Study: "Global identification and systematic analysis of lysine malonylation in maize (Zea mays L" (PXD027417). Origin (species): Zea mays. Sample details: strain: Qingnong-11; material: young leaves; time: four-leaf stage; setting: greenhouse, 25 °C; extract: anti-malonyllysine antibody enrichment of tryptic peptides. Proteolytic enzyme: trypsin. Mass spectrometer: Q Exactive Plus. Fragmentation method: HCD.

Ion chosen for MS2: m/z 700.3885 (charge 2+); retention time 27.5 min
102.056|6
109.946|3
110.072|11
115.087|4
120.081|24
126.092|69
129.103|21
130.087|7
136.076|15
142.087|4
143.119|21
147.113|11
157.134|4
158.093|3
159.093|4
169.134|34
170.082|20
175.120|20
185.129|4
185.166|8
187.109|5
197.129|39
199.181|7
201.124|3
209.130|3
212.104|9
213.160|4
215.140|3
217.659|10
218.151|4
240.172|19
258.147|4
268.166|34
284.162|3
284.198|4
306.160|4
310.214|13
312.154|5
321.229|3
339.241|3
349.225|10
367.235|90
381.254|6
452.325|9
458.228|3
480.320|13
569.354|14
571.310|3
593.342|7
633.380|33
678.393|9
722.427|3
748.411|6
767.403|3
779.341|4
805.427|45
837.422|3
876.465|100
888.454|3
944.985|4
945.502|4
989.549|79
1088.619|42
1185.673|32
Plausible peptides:
1. K[+86.0004]PVIAGDTLIMR, 0.99
Elemental formula: C61H106N16O19S | Theoretical neutral mass: 1398.7541 Da | Explained intensity: 41% | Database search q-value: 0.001 | Precursor neutral mass: 1398.762 Da | Residues whose order the peaks leave open: T8-I10
Assigned peaks:
158.09  y1-NH3+
175.12  y1+
187.11  a1+
284.16  a2+
284.20  int(VIA)
306.16  y2+
310.21  int(PVI)
312.15  b2+
381.25  int(PVIA)
593.34  y11++
633.38  y5+
748.41  y6+
767.40  b7+
805.43  y7+
876.47  y8+
989.55  y9+
1088.62  y10+
1185.67  y11+